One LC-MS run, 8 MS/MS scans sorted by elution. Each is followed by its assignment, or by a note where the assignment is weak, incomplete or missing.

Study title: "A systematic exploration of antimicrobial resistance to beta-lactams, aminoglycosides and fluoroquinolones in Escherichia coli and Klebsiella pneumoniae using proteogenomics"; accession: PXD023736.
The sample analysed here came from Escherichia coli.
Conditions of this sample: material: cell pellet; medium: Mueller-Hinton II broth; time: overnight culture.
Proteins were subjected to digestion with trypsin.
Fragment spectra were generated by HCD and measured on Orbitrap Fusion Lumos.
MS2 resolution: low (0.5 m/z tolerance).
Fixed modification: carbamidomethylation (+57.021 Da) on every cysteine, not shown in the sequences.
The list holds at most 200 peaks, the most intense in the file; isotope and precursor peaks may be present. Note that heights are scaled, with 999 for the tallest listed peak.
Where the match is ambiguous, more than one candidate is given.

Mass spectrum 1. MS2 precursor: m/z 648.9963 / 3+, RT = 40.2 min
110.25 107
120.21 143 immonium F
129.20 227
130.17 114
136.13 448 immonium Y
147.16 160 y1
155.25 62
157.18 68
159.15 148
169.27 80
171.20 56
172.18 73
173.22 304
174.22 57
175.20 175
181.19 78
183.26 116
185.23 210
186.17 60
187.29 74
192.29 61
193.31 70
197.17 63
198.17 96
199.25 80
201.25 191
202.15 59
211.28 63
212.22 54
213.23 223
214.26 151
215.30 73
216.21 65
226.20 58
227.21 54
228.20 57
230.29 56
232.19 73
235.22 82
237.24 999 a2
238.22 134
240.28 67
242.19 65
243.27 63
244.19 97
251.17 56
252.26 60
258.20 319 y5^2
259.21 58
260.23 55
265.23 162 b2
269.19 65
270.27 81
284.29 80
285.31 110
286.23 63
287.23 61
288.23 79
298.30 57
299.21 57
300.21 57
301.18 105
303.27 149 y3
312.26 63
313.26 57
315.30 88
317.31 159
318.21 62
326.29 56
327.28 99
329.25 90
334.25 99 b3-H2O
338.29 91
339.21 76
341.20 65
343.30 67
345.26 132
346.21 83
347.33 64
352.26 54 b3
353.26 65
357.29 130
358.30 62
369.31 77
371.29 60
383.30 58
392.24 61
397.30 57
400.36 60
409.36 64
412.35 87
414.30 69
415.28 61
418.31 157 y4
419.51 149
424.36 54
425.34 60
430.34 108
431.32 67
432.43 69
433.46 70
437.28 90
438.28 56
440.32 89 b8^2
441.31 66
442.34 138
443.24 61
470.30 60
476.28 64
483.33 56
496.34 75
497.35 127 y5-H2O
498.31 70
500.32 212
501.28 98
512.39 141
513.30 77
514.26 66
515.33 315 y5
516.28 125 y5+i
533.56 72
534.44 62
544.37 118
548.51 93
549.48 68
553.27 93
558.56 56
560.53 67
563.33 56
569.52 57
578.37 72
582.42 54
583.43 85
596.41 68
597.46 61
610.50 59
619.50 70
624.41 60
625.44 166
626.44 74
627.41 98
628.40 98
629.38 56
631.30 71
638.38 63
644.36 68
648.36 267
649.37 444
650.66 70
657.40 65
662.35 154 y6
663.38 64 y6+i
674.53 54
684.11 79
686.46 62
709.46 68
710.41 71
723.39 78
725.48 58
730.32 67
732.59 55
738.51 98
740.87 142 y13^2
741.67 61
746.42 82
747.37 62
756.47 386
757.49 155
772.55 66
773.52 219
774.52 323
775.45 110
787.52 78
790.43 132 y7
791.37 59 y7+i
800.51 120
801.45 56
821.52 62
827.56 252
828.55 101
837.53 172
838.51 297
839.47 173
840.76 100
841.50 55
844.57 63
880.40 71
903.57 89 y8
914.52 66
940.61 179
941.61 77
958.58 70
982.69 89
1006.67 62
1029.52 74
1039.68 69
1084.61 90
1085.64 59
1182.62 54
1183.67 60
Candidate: TYSINEGNYIKFPN(deam)GVK
Chance of being right: 99%

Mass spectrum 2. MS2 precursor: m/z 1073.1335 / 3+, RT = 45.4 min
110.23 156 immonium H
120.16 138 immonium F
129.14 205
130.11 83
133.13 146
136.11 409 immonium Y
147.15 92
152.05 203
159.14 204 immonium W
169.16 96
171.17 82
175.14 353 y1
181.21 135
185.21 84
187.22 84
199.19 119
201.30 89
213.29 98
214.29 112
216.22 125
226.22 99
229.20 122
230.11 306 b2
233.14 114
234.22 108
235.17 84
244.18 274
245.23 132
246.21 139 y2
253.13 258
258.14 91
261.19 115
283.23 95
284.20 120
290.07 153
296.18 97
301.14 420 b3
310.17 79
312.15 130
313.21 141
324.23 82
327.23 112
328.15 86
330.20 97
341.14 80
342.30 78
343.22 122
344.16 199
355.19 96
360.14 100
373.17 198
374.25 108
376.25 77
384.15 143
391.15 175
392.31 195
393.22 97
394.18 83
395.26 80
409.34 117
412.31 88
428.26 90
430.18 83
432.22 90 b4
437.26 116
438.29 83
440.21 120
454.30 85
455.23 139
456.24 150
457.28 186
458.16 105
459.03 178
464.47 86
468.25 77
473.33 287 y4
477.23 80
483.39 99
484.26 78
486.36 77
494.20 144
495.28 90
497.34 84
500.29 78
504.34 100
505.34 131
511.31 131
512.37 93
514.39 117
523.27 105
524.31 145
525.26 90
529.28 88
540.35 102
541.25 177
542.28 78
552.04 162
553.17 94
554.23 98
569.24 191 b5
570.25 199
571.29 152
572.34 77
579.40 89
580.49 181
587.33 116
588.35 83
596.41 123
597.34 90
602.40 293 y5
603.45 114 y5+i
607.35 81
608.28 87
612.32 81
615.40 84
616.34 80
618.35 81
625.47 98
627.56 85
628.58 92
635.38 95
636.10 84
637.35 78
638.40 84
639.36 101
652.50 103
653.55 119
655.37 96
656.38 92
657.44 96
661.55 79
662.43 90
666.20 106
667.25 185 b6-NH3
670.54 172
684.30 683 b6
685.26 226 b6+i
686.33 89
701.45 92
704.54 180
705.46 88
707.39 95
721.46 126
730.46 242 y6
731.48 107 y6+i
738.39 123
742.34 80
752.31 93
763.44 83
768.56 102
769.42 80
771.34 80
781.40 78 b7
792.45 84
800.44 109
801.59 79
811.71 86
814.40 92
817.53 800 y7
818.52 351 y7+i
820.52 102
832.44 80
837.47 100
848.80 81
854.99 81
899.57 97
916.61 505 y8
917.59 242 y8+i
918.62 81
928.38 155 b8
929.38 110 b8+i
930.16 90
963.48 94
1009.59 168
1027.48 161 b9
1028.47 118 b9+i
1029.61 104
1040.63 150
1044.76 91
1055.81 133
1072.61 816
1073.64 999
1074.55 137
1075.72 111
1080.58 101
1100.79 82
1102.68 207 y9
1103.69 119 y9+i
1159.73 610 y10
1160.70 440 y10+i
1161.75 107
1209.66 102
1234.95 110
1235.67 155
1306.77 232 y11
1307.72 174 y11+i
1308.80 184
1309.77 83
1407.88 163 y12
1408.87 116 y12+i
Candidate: NDAMHDPM(ox)VNESYCETFGWVSKENLAR as its M+1 isotope
Chance of being right: 98%

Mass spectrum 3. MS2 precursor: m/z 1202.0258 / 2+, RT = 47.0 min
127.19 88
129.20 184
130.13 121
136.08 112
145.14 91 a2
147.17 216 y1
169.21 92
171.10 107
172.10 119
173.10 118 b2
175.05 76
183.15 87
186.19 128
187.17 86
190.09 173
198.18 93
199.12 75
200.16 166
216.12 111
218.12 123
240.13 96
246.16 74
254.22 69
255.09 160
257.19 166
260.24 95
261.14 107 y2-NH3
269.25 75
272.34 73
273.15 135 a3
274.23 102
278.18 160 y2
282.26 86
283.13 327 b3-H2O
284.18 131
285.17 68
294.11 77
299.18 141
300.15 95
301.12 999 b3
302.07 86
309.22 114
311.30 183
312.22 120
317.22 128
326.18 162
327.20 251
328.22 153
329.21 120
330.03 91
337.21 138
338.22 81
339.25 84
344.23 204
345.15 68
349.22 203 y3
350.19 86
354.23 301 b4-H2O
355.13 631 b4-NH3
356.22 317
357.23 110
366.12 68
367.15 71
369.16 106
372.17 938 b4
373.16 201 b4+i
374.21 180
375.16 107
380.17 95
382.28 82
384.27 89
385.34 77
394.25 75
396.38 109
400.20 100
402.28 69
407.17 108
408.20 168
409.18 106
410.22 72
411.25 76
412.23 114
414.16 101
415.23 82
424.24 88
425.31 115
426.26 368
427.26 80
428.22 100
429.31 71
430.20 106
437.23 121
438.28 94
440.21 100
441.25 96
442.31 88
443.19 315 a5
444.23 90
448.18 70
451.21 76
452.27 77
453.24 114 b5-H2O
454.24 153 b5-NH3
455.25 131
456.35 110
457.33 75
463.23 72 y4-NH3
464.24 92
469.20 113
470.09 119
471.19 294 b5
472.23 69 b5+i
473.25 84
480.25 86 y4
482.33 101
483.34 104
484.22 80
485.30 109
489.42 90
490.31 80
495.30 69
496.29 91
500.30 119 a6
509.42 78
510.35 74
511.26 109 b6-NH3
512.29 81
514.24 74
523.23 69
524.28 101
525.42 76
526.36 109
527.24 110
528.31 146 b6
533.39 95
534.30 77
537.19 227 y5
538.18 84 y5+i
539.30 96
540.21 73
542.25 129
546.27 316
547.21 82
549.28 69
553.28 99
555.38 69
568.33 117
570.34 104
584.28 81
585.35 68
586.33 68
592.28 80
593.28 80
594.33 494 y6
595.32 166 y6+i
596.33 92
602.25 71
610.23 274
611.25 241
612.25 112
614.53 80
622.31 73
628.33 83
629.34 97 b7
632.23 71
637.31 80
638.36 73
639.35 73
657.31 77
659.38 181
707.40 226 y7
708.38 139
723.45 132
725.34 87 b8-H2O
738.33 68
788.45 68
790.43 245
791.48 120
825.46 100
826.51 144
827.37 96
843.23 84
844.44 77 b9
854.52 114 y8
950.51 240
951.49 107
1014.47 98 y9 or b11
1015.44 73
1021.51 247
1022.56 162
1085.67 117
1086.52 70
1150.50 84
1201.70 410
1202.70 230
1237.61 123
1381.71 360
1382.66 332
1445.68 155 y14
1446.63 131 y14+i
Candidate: N(deam)GQAVGTNTIGSSEACM(ox)LGGMAMK as its M+1 isotope
Chance of being right: 80%
Competing matches: NGQ(deam)AVGTNTIGSSEACM(ox)LGGMAMK as its M+1 isotope (10%)

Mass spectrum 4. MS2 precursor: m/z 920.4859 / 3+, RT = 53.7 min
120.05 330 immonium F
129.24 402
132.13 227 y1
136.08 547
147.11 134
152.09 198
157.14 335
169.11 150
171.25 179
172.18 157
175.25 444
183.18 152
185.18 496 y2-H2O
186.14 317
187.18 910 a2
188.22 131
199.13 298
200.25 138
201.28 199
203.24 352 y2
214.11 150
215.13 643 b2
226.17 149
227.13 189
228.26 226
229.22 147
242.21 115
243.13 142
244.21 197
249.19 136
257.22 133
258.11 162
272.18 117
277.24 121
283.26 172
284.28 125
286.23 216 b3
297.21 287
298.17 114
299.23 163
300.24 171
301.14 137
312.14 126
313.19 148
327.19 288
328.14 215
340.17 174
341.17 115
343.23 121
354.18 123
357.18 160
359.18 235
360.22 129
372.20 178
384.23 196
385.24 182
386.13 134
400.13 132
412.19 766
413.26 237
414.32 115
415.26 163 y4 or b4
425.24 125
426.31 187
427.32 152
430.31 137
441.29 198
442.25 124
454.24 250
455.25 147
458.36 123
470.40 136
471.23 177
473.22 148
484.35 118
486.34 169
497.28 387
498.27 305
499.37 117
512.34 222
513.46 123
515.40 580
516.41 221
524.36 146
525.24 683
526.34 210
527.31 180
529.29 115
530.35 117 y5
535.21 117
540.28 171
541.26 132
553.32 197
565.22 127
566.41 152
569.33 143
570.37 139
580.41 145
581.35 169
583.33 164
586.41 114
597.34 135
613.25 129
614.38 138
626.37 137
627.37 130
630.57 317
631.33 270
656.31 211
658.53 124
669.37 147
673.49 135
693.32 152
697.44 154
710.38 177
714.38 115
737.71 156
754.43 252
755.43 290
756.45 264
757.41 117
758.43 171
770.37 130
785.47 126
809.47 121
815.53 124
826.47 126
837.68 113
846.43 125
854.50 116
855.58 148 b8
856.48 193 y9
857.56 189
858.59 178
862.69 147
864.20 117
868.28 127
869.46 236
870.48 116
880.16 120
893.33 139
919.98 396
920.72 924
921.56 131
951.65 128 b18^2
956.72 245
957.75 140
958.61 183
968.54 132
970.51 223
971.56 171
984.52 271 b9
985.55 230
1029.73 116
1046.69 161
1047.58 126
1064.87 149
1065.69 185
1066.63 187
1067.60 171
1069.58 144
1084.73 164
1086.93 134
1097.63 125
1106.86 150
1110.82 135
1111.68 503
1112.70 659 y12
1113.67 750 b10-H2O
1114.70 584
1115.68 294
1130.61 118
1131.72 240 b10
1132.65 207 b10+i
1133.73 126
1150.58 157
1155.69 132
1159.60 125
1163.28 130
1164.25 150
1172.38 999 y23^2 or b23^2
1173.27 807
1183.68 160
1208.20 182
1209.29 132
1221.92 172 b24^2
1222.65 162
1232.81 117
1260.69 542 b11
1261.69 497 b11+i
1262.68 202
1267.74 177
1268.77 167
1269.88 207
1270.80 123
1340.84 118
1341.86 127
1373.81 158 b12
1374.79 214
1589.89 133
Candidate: TLAEGQRVEFEITNGAKGPSAAN(deam)VIAL as its M+2 isotope
Chance of being right: 45%
Competing matches: TLAEGQRVEFEITN(deam)GAKGPSAANVIAL as its M+2 isotope (40%); something else (15%)

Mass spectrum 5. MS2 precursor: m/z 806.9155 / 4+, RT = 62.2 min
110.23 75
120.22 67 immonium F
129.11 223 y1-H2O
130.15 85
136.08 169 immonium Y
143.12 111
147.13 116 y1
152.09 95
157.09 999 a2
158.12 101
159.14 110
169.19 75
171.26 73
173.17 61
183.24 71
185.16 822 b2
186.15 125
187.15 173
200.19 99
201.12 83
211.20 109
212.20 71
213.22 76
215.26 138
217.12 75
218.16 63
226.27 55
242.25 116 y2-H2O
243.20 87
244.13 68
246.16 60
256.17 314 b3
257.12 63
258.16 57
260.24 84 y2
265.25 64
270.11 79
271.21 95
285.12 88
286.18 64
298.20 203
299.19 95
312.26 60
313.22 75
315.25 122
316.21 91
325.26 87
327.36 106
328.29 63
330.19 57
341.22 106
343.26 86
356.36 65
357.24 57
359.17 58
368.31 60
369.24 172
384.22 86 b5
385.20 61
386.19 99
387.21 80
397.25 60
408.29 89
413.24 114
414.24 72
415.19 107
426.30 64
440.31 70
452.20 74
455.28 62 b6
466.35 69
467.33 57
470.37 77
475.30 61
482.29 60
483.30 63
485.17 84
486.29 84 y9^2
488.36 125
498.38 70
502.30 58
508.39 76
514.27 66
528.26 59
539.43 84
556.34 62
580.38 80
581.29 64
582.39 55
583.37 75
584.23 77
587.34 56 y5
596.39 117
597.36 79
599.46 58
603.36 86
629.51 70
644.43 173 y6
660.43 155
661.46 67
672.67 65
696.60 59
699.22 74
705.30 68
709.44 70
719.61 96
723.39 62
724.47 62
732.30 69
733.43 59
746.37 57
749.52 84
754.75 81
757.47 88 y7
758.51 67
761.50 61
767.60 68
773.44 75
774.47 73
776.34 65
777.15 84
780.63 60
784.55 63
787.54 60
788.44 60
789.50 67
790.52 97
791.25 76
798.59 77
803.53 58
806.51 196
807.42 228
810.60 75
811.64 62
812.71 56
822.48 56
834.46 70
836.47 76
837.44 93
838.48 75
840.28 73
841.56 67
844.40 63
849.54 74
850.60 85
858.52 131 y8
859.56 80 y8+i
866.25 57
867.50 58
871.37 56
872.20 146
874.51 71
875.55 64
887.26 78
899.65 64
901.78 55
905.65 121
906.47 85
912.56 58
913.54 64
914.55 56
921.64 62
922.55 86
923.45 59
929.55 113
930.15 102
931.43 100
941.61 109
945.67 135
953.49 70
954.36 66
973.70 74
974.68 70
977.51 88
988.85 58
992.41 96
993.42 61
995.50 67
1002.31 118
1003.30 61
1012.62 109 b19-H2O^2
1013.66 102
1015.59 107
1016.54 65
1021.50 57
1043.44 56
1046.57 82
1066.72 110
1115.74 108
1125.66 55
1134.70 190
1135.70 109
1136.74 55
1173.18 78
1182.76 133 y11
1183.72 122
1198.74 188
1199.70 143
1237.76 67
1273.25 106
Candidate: ALAAGADVVHFDVM(ox)DNHYVPNLTIGPMVLK as its M+1 isotope
Chance of being right: 70%
Competing matches: ALAAGADVVHFDVMDNHYVPNLTIGPM(ox)VLK as its M+1 isotope (10%); ALAAGADVVHFDVM(ox)DN(deam)HYVPNLTIGPMVLK (5%); something else (15%)

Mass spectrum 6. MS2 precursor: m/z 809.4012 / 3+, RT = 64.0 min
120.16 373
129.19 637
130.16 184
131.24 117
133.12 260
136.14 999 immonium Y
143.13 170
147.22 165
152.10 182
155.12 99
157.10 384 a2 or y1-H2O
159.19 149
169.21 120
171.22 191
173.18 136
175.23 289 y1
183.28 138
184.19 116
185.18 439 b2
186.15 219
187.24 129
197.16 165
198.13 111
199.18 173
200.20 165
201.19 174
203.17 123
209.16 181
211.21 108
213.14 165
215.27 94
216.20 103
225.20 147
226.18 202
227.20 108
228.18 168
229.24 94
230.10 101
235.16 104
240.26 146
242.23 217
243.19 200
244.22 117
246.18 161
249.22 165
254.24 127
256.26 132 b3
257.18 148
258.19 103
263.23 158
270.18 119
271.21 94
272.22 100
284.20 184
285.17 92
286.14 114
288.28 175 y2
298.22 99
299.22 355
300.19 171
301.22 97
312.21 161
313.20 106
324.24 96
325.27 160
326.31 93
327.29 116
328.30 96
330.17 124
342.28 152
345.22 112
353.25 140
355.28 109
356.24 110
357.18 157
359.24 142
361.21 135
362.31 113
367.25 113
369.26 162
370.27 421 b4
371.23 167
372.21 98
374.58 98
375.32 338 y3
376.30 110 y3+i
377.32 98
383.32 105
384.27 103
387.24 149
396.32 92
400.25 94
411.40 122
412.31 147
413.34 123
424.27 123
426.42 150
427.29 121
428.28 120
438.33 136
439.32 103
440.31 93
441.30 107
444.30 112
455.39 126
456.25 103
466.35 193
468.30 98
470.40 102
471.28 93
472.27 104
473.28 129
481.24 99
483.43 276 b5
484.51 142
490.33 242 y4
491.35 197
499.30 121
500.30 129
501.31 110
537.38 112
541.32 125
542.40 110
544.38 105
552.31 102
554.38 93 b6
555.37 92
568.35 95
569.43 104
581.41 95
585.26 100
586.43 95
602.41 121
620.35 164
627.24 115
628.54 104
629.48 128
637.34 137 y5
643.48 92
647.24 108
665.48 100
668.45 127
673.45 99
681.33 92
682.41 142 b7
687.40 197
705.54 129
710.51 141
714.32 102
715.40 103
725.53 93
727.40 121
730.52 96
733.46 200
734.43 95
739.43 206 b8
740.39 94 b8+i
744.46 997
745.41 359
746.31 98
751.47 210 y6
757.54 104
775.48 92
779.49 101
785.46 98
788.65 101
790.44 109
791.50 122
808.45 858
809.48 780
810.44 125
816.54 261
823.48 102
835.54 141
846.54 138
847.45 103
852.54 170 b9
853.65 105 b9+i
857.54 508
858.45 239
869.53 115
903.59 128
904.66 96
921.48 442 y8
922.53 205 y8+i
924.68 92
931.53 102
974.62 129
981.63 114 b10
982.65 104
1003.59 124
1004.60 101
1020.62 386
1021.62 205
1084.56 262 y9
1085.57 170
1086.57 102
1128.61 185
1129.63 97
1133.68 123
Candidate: AIANIAQGLESCLYLGNM(ox)DSLR as its M+1 isotope
Chance of being right: 99%

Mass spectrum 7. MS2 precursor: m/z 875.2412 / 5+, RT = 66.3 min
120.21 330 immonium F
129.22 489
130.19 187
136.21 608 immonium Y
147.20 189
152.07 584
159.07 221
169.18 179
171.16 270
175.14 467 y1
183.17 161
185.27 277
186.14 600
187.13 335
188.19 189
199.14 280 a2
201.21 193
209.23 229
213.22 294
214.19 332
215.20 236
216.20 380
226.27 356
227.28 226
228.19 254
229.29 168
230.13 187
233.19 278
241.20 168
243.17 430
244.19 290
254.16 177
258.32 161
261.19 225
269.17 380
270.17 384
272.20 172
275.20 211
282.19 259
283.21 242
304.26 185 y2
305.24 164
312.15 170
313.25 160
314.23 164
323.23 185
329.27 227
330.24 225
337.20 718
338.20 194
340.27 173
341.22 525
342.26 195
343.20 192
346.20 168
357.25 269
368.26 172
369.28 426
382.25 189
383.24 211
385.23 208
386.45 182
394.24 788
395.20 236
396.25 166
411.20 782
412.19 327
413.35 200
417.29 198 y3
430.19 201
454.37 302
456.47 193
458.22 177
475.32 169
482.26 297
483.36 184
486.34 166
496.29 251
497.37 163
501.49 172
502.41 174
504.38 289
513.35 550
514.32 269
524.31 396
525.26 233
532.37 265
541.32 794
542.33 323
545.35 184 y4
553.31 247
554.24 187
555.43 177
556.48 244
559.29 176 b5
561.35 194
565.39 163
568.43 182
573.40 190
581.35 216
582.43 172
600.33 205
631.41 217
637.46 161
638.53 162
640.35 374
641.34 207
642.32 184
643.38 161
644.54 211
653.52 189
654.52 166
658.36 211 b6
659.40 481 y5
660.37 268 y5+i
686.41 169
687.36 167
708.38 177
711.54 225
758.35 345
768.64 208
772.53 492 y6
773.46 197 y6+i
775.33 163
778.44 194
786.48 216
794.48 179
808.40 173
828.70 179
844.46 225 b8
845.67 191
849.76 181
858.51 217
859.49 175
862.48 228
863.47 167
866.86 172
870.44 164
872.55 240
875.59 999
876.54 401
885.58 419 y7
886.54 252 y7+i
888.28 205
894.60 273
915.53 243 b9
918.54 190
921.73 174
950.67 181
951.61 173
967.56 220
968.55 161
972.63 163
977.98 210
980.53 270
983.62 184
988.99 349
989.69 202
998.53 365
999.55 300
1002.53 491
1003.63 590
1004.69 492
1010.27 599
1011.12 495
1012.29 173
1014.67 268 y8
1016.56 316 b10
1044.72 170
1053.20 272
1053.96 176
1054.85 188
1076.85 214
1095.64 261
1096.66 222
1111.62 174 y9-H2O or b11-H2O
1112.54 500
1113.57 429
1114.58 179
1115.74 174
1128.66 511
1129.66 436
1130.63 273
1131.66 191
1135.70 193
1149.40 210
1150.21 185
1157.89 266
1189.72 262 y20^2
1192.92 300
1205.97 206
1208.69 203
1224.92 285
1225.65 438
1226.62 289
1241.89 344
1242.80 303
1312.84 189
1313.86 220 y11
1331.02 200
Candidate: EPQGFVADATINTPNGVLVASGKHEDM(ox)YTAIN(deam)ELINKLER
Chance of being right: 60%
Competing matches: EPQGFVADATINTPN(deam)GVLVASGKHEDM(ox)YTAINELINKLER (20%); something else (20%)
These differ only in where the modification sits.

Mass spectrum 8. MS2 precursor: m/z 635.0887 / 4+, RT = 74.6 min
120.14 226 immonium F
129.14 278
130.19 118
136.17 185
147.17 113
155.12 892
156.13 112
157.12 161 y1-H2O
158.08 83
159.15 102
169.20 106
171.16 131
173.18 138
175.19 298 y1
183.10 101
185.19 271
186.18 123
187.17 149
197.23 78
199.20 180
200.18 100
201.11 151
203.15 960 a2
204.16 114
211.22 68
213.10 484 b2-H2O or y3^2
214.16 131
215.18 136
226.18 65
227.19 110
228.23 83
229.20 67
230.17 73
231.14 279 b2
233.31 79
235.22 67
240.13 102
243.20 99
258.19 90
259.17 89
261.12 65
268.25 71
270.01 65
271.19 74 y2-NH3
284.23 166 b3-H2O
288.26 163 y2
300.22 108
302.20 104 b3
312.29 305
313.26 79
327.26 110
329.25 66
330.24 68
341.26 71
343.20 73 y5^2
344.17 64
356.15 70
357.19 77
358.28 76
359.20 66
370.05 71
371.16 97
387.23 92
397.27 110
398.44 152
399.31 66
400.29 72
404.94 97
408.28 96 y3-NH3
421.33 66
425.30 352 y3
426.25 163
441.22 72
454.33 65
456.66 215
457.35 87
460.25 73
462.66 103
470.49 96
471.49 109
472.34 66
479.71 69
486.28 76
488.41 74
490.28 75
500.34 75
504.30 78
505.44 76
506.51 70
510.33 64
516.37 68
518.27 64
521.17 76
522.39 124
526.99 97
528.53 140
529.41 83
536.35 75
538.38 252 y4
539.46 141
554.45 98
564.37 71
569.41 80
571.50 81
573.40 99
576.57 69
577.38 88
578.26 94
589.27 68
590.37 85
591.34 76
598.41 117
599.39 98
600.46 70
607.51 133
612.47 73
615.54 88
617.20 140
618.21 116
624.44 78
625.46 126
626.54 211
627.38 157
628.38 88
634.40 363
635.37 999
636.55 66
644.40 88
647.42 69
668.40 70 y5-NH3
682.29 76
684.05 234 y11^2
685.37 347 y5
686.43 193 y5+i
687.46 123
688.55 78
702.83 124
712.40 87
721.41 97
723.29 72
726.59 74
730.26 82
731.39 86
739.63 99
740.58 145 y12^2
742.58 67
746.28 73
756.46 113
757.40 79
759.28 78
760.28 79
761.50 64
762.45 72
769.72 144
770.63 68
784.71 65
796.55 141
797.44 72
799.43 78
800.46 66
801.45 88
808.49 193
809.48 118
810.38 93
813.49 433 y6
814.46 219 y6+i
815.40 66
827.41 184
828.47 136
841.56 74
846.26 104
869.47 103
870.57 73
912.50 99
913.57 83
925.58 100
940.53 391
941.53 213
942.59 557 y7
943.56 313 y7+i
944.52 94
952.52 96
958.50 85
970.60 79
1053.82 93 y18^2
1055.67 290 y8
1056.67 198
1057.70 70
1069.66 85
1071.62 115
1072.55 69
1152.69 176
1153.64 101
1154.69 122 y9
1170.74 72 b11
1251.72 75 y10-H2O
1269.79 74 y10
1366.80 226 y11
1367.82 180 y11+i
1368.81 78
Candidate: VMAEN(deam)GRLNALPDVLEQFIHLR as its M+1 isotope
Chance of being right: 65%
Competing matches: VMAENGRLN(deam)ALPDVLEQFIHLR as its M+1 isotope (20%)